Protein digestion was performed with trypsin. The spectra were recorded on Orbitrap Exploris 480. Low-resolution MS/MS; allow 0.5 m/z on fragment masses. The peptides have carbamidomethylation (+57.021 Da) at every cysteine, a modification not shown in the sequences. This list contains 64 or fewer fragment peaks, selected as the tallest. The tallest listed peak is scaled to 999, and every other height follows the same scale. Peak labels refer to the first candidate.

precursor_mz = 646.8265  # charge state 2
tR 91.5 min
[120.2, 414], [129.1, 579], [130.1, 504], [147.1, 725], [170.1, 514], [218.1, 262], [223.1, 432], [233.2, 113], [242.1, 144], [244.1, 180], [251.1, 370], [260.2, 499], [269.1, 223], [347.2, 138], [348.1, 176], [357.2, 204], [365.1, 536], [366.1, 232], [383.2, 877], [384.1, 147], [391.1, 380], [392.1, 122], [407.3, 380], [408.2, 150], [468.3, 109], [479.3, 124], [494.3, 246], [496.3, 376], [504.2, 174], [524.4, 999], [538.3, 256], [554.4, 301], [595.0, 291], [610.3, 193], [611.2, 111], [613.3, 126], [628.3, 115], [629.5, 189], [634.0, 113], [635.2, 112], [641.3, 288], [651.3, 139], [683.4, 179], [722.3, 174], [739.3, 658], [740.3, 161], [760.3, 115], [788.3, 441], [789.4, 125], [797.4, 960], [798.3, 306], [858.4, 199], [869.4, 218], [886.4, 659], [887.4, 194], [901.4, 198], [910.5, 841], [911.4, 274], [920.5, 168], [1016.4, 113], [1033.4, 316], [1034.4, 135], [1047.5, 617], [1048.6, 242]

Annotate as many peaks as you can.
y1 +K = 147.1; y2 +L = 260.2; y3 +F = 407.3; y4 +F = 554.4; y5 +E = 683.4; y6 +N = 797.4; y7 +I = 910.5; y8 +H = 1047.5; y8²⁺ = 524.4; b3 +NMH = 383.2; b4 +I = 496.3; b5 +N = 610.3; b6 +E = 739.3; b7 +F = 886.4; b8 +F = 1033.4; y1-H2O = 129.1; y2-H2O = 242.1; b3-H2O = 365.1; b4-NH3 = 479.3; b6-NH3 = 722.3; b7-NH3 = 869.4; b8-NH3 = 1016.4; a2 = 218.1; a4 = 468.3; a7 = 858.4; Imm-F = 120.2; b3+i = 384.1; b6+i = 740.3; y6+i = 798.3; b7+i = 887.4; y7+i = 911.4; b8+i = 1034.4; y8+i = 1048.6

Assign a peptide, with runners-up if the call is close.
1) NMHINEFFLK, probability 0.99

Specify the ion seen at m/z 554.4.
Identity of m/z 554.4: y4 - the last 4 residues (FFLK), charge 1+.